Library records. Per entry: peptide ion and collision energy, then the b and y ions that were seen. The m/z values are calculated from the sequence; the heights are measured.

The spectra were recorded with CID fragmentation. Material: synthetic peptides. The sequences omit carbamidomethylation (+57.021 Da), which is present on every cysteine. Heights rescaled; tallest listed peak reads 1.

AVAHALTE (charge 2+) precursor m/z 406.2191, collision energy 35
148.060 (rel. 0.43) y1
171.113 (rel. 0.11) b2
249.108 (rel. 0.73) y2
332.692 (rel. 0.09) b7(2+)
362.192 (rel. 0.03) y3
370.701 (rel. 0.03) y7(2+)
379.209 (rel. 0.06) b4
433.229 (rel. 0.03) y4
450.246 (rel. 0.04) b5
563.330 (rel. 0.90) b6
570.288 (rel. 0.01) y5
641.325 (rel. 0.43) y6
664.378 (rel. 1.00) b7

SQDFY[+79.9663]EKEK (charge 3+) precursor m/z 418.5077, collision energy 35
216.098 (rel. 0.13) b2
331.125 (rel. 0.03) b3
388.665 (rel. 0.02) y5(2+)
404.250 (rel. 0.08) y3
462.199 (rel. 0.10) y6(2+)
519.713 (rel. 1.00) y7(2+)
533.293 (rel. 0.02) y4
583.742 (rel. 0.01) y8(2+)
776.323 (rel. 0.04) y5

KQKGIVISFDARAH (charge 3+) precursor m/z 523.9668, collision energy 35
156.077 (rel. 0.06) y1
227.114 (rel. 0.22) y2
227.630 (rel. 0.08) y4(2+)
257.161 (rel. 0.06) b2
278.184 (rel. 0.02) b5(2+)
285.143 (rel. 0.08) y5(2+)
327.719 (rel. 0.14) b6(2+)
358.677 (rel. 0.29) y6(2+)
383.215 (rel. 0.15) y3
384.261 (rel. 0.43) b7(2+)
385.256 (rel. 0.11) b3
402.193 (rel. 0.58) y7(2+)
427.777 (rel. 0.12) b8(2+)
442.277 (rel. 0.06) b4
454.252 (rel. 0.56) y4
458.735 (rel. 0.67) y8(2+)
501.311 (rel. 0.24) b9(2+)
508.270 (rel. 0.51) y9(2+)
555.361 (rel. 0.22) b5
558.824 (rel. 0.41) b10(2+)
564.812 (rel. 0.02) y10(2+)
569.279 (rel. 0.81) y5
593.322 (rel. 0.21) y11(2+)
594.343 (rel. 0.09) b11(2+)
654.430 (rel. 0.59) b6
657.370 (rel. 0.40) y12(2+)
672.393 (rel. 0.22) b12(2+)
707.912 (rel. 0.98) b13(2+)
716.347 (rel. 0.79) y6
721.399 (rel. 0.88) y13(2+)
767.514 (rel. 0.25) b7
803.379 (rel. 1.00) y7
854.546 (rel. 0.10) b8
916.464 (rel. 0.16) y8
1015.532 (rel. 0.02) y9
1116.641 (rel. 0.05) b10

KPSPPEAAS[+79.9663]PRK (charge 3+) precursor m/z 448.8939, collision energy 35
200.637 (rel. 0.05) y3(2+)
226.155 (rel. 0.09) b2
254.150 (rel. 0.03) b5(2+)
284.136 (rel. 0.01) y4(2+)
313.187 (rel. 0.01) b3
318.671 (rel. 0.02) b6(2+)
319.655 (rel. 0.02) y5(2+)
354.190 (rel. 0.03) b7(2+)
355.173 (rel. 0.14) y6(2+)
389.708 (rel. 0.03) b8(2+)
400.267 (rel. 0.11) y3
410.240 (rel. 0.04) b4
419.695 (rel. 0.03) y7(2+)
468.221 (rel. 0.13) y8(2+)
473.208 (rel. 0.01) b9(2+)
516.747 (rel. 0.17) y9(2+)
521.734 (rel. 0.02) b10(2+)
560.263 (rel. 1.00) y10(2+)
567.265 (rel. 0.03) y4
599.784 (rel. 0.13) b11(2+)
608.790 (rel. 0.49) y11(2+)
636.335 (rel. 0.21) b6
638.302 (rel. 0.04) y5
707.372 (rel. 0.05) b7
709.339 (rel. 0.03) y6
778.409 (rel. 0.01) b8
935.435 (rel. 0.01) y8

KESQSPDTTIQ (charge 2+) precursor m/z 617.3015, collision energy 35
258.145 (rel. 0.02) b2
260.160 (rel. 0.08) y2
345.177 (rel. 0.02) b3
361.208 (rel. 0.03) y3
462.256 (rel. 0.04) y4
473.235 (rel. 0.11) b4
487.725 (rel. 0.04) b9(2+)
544.267 (rel. 0.19) b10(2+)
560.267 (rel. 0.28) b5
577.283 (rel. 0.03) y5
657.320 (rel. 0.03) b6
674.336 (rel. 0.48) y6
761.368 (rel. 0.17) y7
772.347 (rel. 0.06) b7
873.395 (rel. 0.09) b8
889.426 (rel. 0.02) y8
974.443 (rel. 0.19) b9
976.458 (rel. 0.04) y9
1087.527 (rel. 1.00) b10

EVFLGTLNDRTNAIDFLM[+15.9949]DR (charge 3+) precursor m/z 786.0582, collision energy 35
229.118 (rel. 0.01) b2
349.171 (rel. 0.01) y5(2+)
376.187 (rel. 0.06) b3
437.181 (rel. 0.04) y3
463.226 (rel. 0.02) y7(2+)
489.271 (rel. 0.04) b4
546.292 (rel. 0.02) b5
550.265 (rel. 0.05) y4
606.290 (rel. 0.01) y10(2+)
647.340 (rel. 0.02) b6
680.846 (rel. 0.01) b12(2+)
684.340 (rel. 0.05) y11(2+)
697.334 (rel. 0.10) y5
716.365 (rel. 0.12) b13(2+)
741.854 (rel. 0.05) y12(2+)
760.424 (rel. 0.02) b7
772.907 (rel. 0.04) b14(2+)
798.875 (rel. 0.17) y13(2+)
812.361 (rel. 0.26) y6
830.420 (rel. 0.02) b15(2+)
855.417 (rel. 0.21) y14(2+)
903.955 (rel. 0.03) b16(2+)
905.941 (rel. 0.19) y15(2+)
925.445 (rel. 0.24) y7
934.452 (rel. 1.00) y16(2+)
960.497 (rel. 0.02) b17(2+)
990.994 (rel. 0.29) y17(2+)
996.482 (rel. 0.04) y8
1034.014 (rel. 0.02) b18(2+)
1064.528 (rel. 0.42) y18(2+)
1110.525 (rel. 0.02) y9
1114.062 (rel. 0.01) y19(2+)

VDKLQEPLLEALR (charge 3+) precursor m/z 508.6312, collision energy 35
175.119 (rel. 0.05) y1
215.103 (rel. 0.08) b2
244.645 (rel. 0.03) y4(2+)
288.203 (rel. 0.08) y2
292.674 (rel. 0.01) b5(2+)
301.187 (rel. 0.24) y5(2+)
343.198 (rel. 0.04) b3
357.195 (rel. 0.12) b6(2+)
359.240 (rel. 0.32) y3
405.721 (rel. 0.18) b7(2+)
406.255 (rel. 0.80) y7(2+)
456.282 (rel. 0.03) b4
462.263 (rel. 0.40) b8(2+)
470.777 (rel. 0.13) y8(2+)
488.283 (rel. 1.00) y4
518.805 (rel. 0.23) b9(2+)
534.806 (rel. 0.03) y9(2+)
583.327 (rel. 0.16) b10(2+)
584.340 (rel. 0.19) b5
591.348 (rel. 0.03) y10(2+)
601.367 (rel. 0.90) y5
618.845 (rel. 0.05) b11(2+)
655.396 (rel. 0.15) y11(2+)
675.387 (rel. 0.03) b12(2+)
713.383 (rel. 0.73) b6
714.451 (rel. 0.25) y6
810.436 (rel. 0.02) b7
811.504 (rel. 0.16) y7
923.520 (rel. 0.18) b8
940.546 (rel. 0.01) y8
1036.604 (rel. 0.02) b9

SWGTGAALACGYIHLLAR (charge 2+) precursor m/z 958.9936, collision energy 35
359.240 (rel. 0.08) y3
472.324 (rel. 0.11) y4
489.209 (rel. 0.01) b5
551.795 (rel. 0.02) y9(2+)
560.246 (rel. 0.02) b6
587.313 (rel. 0.01) y10(2+)
609.383 (rel. 0.47) y5
631.283 (rel. 0.03) b7
643.856 (rel. 0.01) y11(2+)
679.374 (rel. 0.07) y12(2+)
714.893 (rel. 0.06) y13(2+)
722.467 (rel. 0.21) y6
723.335 (rel. 0.08) b14(2+)
743.403 (rel. 0.15) y14(2+)
744.367 (rel. 0.08) b8
779.877 (rel. 0.08) b15(2+)
793.927 (rel. 0.19) y15(2+)
815.405 (rel. 0.04) b9
822.438 (rel. 0.64) y16(2+)
836.419 (rel. 0.01) b16(2+)
885.531 (rel. 0.14) y7
915.478 (rel. 0.07) y17(2+)
942.552 (rel. 0.42) y8
975.435 (rel. 0.01) b10
1102.583 (rel. 0.79) y9
1173.620 (rel. 1.00) y10
1195.520 (rel. 0.04) b12
1286.704 (rel. 0.55) y11
1308.604 (rel. 0.07) b13
1357.741 (rel. 0.37) y12
1428.778 (rel. 0.07) y13
1445.663 (rel. 0.11) b14
1485.799 (rel. 0.09) y14
1558.747 (rel. 0.14) b15
1586.847 (rel. 0.01) y15
1643.869 (rel. 0.04) y16
1671.831 (rel. 0.09) b16
1742.868 (rel. 0.06) b17

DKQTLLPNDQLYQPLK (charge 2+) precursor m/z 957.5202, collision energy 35
357.250 (rel. 0.06) y3
372.188 (rel. 0.02) b3
473.235 (rel. 0.01) b4
485.308 (rel. 0.02) y4
586.320 (rel. 0.06) b5
608.322 (rel. 0.01) y10(2+)
648.372 (rel. 0.02) y5
664.864 (rel. 0.03) y11(2+)
699.404 (rel. 0.22) b6
761.456 (rel. 0.02) y6
835.959 (rel. 0.01) y14(2+)
889.514 (rel. 0.09) y7
900.007 (rel. 0.12) y15(2+)
1004.541 (rel. 0.01) y8
1025.526 (rel. 0.06) b9
1118.584 (rel. 0.02) y9
1215.637 (rel. 1.00) y10
1266.669 (rel. 0.02) b11
1328.721 (rel. 0.30) y11
1429.732 (rel. 0.02) b12
1441.805 (rel. 0.05) y12
1542.853 (rel. 0.05) y13
1557.791 (rel. 0.07) b13

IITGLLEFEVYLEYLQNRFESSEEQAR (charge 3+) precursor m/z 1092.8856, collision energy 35
385.245 (rel. 0.03) b4
498.329 (rel. 0.06) b5
611.413 (rel. 0.04) b6
676.813 (rel. 0.04) y11(2+)
740.455 (rel. 0.09) b7
797.384 (rel. 0.04) y13(2+)
806.364 (rel. 0.04) y7
878.916 (rel. 0.17) y14(2+)
887.524 (rel. 0.04) b8
935.406 (rel. 0.03) y8
943.437 (rel. 0.12) y15(2+)
999.979 (rel. 0.13) y16(2+)
1016.566 (rel. 0.04) b9
1081.511 (rel. 0.12) y17(2+)
1082.475 (rel. 0.17) y9
1115.635 (rel. 0.03) b10
1131.045 (rel. 0.28) y18(2+)
1195.567 (rel. 0.27) y19(2+)
1236.146 (rel. 0.01) b20(2+)
1269.101 (rel. 0.74) y20(2+)
1278.698 (rel. 0.03) b11
1279.662 (rel. 0.02) b21(2+)
1333.622 (rel. 1.00) y21(2+)
1390.164 (rel. 0.95) y22(2+)
1391.782 (rel. 0.32) b12
1446.706 (rel. 0.12) y23(2+)
1475.217 (rel. 0.28) y24(2+)
1520.825 (rel. 0.02) b13
1525.741 (rel. 0.84) y25(2+)
1683.888 (rel. 0.01) b14
1796.972 (rel. 0.01) b15

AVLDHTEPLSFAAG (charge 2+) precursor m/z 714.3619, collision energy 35
365.182 (rel. 0.02) y4
452.214 (rel. 0.02) y5
605.809 (rel. 0.12) b11(2+)
629.309 (rel. 0.03) y12(2+)
641.327 (rel. 0.87) b12(2+)
662.351 (rel. 0.15) y7
676.846 (rel. 1.00) b13(2+)
678.843 (rel. 0.03) y13(2+)
766.373 (rel. 0.16) b7
976.510 (rel. 0.09) b9
1063.542 (rel. 0.08) b10
1210.610 (rel. 0.07) b11
1281.647 (rel. 0.02) b12

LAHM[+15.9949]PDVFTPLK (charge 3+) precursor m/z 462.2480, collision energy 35
147.113 (rel. 0.02) y1
185.128 (rel. 0.03) b2
229.652 (rel. 0.03) y4(2+)
260.197 (rel. 0.04) y2
303.186 (rel. 0.14) y5(2+)
322.187 (rel. 0.03) b3
341.155 (rel. 1.00) b6(2+)
352.721 (rel. 0.10) y6(2+)
357.250 (rel. 0.25) y3
390.689 (rel. 0.38) b7(2+)
458.297 (rel. 0.03) y4
469.223 (rel. 0.04) b4
514.747 (rel. 0.08) b9(2+)
532.278 (rel. 0.03) y9(2+)
563.273 (rel. 0.04) b10(2+)
600.808 (rel. 0.11) y10(2+)
605.366 (rel. 0.97) y5
619.816 (rel. 0.03) b11(2+)
636.326 (rel. 0.32) y11(2+)
681.302 (rel. 0.17) b6
704.434 (rel. 0.38) y6
780.371 (rel. 0.15) b7
819.461 (rel. 0.02) y7
927.439 (rel. 0.02) b8

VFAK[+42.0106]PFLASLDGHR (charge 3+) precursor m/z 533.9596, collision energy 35
247.144 (rel. 0.10) b2
318.181 (rel. 0.02) b3
342.675 (rel. 0.01) y6(2+)
369.199 (rel. 0.02) y3
378.193 (rel. 0.01) y7(2+)
423.250 (rel. 0.01) b7(2+)
458.768 (rel. 0.01) b8(2+)
484.226 (rel. 0.04) y4
488.287 (rel. 0.05) b4
556.796 (rel. 0.27) y10(2+)
597.310 (rel. 0.01) y5
641.849 (rel. 0.09) y11(2+)
677.367 (rel. 1.00) y12(2+)
684.342 (rel. 0.04) y6
732.408 (rel. 0.02) b6
750.902 (rel. 0.11) y13(2+)
755.379 (rel. 0.03) y7
845.492 (rel. 0.01) b7
1112.585 (rel. 0.04) y10